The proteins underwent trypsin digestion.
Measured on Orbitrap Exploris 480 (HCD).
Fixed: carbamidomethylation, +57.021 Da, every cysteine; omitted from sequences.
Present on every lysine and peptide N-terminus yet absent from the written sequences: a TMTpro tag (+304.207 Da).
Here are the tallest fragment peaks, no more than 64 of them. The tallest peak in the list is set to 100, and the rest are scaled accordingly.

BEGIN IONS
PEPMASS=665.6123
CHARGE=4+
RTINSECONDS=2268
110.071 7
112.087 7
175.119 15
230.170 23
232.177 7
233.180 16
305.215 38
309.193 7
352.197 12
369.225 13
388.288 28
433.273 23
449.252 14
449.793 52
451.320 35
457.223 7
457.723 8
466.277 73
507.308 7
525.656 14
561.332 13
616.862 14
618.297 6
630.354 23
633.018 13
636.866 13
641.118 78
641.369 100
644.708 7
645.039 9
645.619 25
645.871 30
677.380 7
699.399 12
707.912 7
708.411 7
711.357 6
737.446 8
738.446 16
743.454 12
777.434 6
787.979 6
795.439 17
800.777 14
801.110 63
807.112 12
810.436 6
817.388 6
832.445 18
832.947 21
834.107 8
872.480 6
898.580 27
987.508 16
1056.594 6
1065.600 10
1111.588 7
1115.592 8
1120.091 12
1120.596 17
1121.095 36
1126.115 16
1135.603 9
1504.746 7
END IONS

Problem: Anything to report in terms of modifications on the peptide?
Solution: Yes. To report: phosphorylation on S3.

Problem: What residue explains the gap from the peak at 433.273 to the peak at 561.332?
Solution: A difference of 128.059 is observed; it matches glutamine (Q), residue mass 128.059.

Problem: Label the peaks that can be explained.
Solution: 175.119 = y1 +R, 369.225 = y3 +PP, 466.277 = y4 +P, 898.580 = y5 +K, 449.793 = y5 2+, 507.308 = y6 2+ +D, 787.979 = y8 2+ +KE, 525.656 = y8 3+, 644.708 = y11 3+ +IED, 433.273 = b1 +Q, 561.332 = b2 +Q, 352.197 = y3-NH3, 449.252 = y4-NH3, 630.354 = b3-H3PO4, 872.480 = b5-H3PO4, 987.508 = b6-H3PO4, 832.445 = b9-H3PO4 2+, 641.118 = precursor-H3PO4 4+, 677.380 = int EDK, 112.087 = R-NH3 immonium, 305.215 = tag ion, 641.369 = precursor-H3PO4 4+ iso1, 645.039 = y11 3+ iso1, 832.947 = b9-H3PO4 2+ iso1

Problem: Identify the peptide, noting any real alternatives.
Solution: QQS[Phospho]IEDKEDKPPPR (very strong)

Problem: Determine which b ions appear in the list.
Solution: b1 and b2.